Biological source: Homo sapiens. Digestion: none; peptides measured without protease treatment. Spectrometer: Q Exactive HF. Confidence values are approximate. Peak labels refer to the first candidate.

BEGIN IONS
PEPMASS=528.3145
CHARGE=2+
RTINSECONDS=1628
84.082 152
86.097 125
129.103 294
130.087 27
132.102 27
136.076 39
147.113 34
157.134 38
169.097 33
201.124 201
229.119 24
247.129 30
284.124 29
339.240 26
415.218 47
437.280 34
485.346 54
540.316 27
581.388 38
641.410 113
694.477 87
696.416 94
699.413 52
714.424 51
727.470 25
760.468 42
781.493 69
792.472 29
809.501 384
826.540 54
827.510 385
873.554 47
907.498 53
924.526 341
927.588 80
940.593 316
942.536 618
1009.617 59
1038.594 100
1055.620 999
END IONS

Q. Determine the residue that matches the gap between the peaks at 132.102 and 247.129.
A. Difference 115.027, in line with aspartate (D) (residue mass 115.027).

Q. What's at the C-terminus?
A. The residue is leucine or isoleucine (L/I).

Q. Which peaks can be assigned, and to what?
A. {"84.082": "Imm-K-NH3", "86.097": "Imm-L/I", "132.102": "y1", "169.097": "int(PA)", "201.124": "a2", "229.119": "b2", "247.129": "y2", "284.124": "int(PAD)", "415.218": "y4", "641.410": "b5", "699.413": "y6", "792.472": "b7-NH3", "809.501": "b7", "827.510": "y7", "907.498": "b8-NH3", "924.526": "b8", "940.593": "y8", "1055.620": "parent"}

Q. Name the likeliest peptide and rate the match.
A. DLKRKPADL
Assignment confidence: very high

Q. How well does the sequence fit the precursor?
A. The theoretical value, m/z 528.3140, yields a relative error of +0.9 ppm.